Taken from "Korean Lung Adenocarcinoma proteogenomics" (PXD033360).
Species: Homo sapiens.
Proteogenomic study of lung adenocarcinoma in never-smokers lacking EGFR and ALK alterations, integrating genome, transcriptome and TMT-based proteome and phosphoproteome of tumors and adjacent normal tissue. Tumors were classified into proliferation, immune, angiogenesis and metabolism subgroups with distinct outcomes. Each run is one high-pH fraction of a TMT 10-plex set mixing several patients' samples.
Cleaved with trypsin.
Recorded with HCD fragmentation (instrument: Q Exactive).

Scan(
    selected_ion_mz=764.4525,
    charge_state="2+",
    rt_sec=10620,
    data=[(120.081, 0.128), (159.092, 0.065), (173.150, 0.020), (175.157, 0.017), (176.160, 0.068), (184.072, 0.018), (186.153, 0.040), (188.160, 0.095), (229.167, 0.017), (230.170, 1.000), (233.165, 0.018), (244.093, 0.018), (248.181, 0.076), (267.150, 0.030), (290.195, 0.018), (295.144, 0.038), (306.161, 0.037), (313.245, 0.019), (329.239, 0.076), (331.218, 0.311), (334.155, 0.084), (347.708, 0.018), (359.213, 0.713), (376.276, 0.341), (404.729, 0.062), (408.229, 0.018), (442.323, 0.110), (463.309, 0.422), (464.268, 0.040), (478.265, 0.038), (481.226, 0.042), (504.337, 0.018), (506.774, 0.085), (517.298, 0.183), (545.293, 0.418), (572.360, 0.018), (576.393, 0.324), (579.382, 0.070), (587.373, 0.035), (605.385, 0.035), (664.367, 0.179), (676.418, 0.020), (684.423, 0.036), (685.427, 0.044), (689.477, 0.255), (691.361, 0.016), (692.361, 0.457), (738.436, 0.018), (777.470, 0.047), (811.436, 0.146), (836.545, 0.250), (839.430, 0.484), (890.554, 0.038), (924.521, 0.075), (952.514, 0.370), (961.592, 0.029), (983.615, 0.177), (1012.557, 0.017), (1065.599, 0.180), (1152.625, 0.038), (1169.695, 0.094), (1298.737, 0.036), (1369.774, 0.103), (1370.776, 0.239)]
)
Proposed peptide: [TMT6plex]-EWFFLLSK[TMT6plex]
Probability: 85%
Other candidates: [TMT6plex]-EWFFLISK[TMT6plex] (10%)
These differ only by I and L, which have the same mass.
PTMs: a TMT 6/10/11-plex tag on the N-terminus and a TMT 6/10/11-plex tag on K8; Mass error: +0.1 ppm; Backbone bonds with an ion: 7 of 7; Neutral mass: 1526.890 Da; Stretches of unproven order: none
Peak assignments (top candidate):
m/z 230.170: intact tag
m/z 359.213: b1
m/z 839.430: b4
m/z 692.361: b3
m/z 463.309: y2
m/z 545.293: b2
m/z 952.514: b5
m/z 376.276: y1
m/z 576.393: y3
m/z 331.218: a1
m/z 689.477: y4
m/z 836.545: y5
m/z 517.298: a2
m/z 1065.599: b6
m/z 664.367: a3
m/z 983.615: y6
m/z 811.436: a4
m/z 120.081: Imm-F
m/z 1169.695: y7
m/z 334.155: int. WF
m/z 924.521: a5
m/z 159.092: Imm-W
m/z 481.226: int. WFF
m/z 295.144: int. FF
m/z 1152.625: b7
m/z 306.161: int. WF-CO
m/z 267.150: int. FF-CO
m/z 408.229: int. FFL